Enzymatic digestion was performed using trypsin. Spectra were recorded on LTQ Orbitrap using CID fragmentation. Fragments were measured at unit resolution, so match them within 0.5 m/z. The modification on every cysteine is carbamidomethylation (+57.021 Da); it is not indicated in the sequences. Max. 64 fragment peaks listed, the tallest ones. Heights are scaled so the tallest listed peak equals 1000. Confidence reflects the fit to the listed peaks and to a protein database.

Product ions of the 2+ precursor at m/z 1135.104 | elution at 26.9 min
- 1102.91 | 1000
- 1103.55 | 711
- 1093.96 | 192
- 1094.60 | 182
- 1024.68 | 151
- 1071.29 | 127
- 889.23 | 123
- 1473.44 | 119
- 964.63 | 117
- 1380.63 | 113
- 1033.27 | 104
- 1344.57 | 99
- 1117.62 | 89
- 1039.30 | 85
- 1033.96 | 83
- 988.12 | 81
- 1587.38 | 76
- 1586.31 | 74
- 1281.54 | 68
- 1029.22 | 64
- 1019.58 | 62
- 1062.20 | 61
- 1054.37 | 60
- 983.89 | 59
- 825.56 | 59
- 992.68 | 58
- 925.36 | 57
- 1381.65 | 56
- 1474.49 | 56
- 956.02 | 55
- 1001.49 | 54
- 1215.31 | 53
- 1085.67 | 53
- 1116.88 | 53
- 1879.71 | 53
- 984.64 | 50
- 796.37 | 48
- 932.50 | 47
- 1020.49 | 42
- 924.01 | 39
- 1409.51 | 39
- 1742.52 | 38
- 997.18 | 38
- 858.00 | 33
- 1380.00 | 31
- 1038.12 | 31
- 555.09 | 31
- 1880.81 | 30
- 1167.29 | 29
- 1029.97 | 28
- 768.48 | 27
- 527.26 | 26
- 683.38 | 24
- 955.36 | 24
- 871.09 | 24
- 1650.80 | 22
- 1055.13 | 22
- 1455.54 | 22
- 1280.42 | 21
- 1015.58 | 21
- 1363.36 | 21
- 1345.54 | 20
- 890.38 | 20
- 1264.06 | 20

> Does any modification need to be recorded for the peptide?
Yes, it carries oxidation on M16.

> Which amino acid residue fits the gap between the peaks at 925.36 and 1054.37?
They sit 129.01 apart, and that matches glutamate (E) (residue mass 129.04).

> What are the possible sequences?
  VIEGGVKIEELNVGSM(ox)AHSVGK [confident, 99%]

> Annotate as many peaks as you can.
mz,ion
555.09,b6
683.38,b7
768.48,a8
796.37,b8
858.00,y16++
889.23,y9
890.38,y9 M+1
925.36,b9
964.63,y19++
988.12,y10
1033.27,b20++
1054.37,b10
1215.31,y12
1281.54,b12
1344.57,y13
1345.54,y13 M+1
1380.63,b13
1381.65,b13 M+1
1455.54,y14-H2O
1473.44,y14
1474.49,y14 M+1
1879.71,b18
1880.81,b18 M+1

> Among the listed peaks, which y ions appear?
y9, y10, y12, y13, y14, y16 and y19.